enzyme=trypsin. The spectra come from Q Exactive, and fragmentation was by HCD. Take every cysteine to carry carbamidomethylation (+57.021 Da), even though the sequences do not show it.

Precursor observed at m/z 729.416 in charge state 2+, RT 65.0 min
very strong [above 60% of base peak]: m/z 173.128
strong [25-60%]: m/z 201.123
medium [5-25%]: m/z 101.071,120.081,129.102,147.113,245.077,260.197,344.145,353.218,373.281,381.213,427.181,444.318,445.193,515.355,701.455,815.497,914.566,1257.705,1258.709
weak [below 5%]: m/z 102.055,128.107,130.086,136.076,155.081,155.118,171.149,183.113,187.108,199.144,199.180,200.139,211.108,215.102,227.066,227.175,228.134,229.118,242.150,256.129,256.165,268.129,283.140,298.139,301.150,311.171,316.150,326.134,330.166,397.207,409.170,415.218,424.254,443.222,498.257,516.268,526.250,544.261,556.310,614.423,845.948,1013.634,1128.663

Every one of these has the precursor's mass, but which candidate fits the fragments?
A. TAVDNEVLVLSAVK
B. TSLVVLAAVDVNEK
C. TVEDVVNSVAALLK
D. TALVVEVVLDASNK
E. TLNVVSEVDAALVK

Pick C, TVEDVVNSVAALLK. The b and y ion matches total 1 for A, 1 for B, 16 for C, 1 for D and 1 for E.

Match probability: 0.99
Assigned peaks: {"y1": 147.11, "y2": 260.20, "y3": 373.28, "y4": 444.32, "y5": 515.36, "y6": 614.42, "y7": 701.46, "y8": 815.50, "y9": 914.57, "y10": 1013.63, "y11": 1128.66, "y12": 1257.71, "b2": 201.12, "b3": 330.17, "b4": 445.19, "b5": 544.26, "y1-18": 129.10, "y1-17": 130.09, "b2-18": 183.11, "b4-18": 427.18, "b5-18": 526.25, "a2": 173.13, "a5": 516.27, "internal VV-28": 171.15, "internal SV": 187.11, "internal VV": 199.14, "internal LL-28": 199.18, "internal VE-18": 211.11, "internal DV": 215.10, "internal ED-18": 227.07, "internal LL": 227.18, "internal VE": 229.12, "internal VAA": 242.15, "internal ED": 245.08, "internal AAL": 256.17, "internal VNS-18": 283.14, "internal VNS": 301.15, "internal VED-18": 326.13, "internal VED": 344.15, "immonium E": 102.06, "y12 M+1": 1258.71}